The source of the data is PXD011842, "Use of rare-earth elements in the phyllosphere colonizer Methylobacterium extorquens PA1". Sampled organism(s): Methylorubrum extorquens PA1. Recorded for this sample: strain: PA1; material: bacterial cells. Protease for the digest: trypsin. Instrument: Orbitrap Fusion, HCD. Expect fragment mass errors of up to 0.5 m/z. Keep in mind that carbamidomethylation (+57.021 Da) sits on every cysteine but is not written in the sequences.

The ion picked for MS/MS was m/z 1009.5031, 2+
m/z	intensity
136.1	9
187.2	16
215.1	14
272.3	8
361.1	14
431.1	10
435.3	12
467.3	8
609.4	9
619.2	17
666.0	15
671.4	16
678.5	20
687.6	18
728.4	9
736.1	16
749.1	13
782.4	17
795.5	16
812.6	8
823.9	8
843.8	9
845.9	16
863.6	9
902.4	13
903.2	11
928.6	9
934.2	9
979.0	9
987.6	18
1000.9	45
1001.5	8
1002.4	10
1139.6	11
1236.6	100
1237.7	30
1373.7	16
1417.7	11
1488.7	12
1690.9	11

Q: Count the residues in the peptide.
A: Length: 18 residues.

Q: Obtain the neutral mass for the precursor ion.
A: The m/z less the proton mass (1.00728), all multiplied by 2, is 2016.992 Da.

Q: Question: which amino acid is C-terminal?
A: R (arginine).

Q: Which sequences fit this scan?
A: TILTTDHPNGGVFTEYPR (0.99)

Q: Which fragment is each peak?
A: 136.1 (immonium Y); 187.2 (a2+); 215.1 (b2+); 272.3 (y2+); 435.3 (y3+); 678.5 (y12-H2O++); 687.6 (y12++); 736.1 (y13-H2O++); 782.4 (b7+); 795.5 (y14++ or y6-NH3+); 812.6 (y6+); 845.9 (y15++); 902.4 (y16++); 1000.9 (precursor-H2O++); 1139.6 (y10+); 1236.6 (y11+); 1237.7 (y11+ isotope); 1373.7 (y12+); 1488.7 (y13+); 1690.9 (y15+)

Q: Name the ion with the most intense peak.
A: m/z 1236.6, ion y11+, the last 11 residues (PNGGVFTEYPR), charge 1+.

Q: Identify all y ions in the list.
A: y2, y3, y6, y10, y11, y12, y13, y15 and y16.

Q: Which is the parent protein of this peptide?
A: Formylmethanofuran dehydrogenase subunit A (Mext_1826, A0ABF7PFH0), residues 372 to 389.